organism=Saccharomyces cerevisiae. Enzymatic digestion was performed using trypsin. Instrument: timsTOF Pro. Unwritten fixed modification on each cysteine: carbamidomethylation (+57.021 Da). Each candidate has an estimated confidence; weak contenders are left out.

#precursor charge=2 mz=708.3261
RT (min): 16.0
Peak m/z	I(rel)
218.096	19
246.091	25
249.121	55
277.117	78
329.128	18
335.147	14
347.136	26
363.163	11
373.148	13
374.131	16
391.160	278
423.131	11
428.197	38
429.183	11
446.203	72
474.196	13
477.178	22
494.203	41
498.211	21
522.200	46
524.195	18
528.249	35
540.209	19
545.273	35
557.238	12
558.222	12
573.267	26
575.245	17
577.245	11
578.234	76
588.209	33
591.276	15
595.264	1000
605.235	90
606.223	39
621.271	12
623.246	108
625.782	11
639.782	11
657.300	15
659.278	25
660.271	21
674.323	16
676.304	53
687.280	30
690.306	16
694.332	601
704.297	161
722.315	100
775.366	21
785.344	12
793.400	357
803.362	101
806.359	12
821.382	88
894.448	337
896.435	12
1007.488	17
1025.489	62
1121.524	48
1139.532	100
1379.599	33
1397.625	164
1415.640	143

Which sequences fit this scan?
FENMTVVPYCR
Probability: 0.99
Could also be: none

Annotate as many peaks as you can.
335.147 -> y2, 498.211 -> y3, 595.264 -> y4, 694.332 -> y5, 793.400 -> y6, 894.448 -> y7, 1025.489 -> y8, 1139.532 -> y9, 277.117 -> b2, 391.160 -> b3, 522.200 -> b4, 623.246 -> b5, 722.315 -> b6, 821.382 -> b7, 578.234 -> y4-NH3, 1121.524 -> y9-H2O, 625.782 -> y10-H2O++, 373.148 -> b3-H2O, 374.131 -> b3-NH3, 605.235 -> b5-H2O, 606.223 -> b5-NH3, 249.121 -> a2, 363.163 -> a3, 494.203 -> a4, 1415.640 -> precursor, 218.096 -> int. NM-CO, 246.091 -> int. NM, 329.128 -> int. NMT-H2O, 347.136 -> int. NMT, 446.203 -> int. NMTV

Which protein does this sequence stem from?
Putative Xaa-Pro aminopeptidase FRA1 (FRA1, Q07825), residues 691 to 701.

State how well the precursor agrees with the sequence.
That is an error of +0.2 ppm, since the calculated m/z is 708.3259.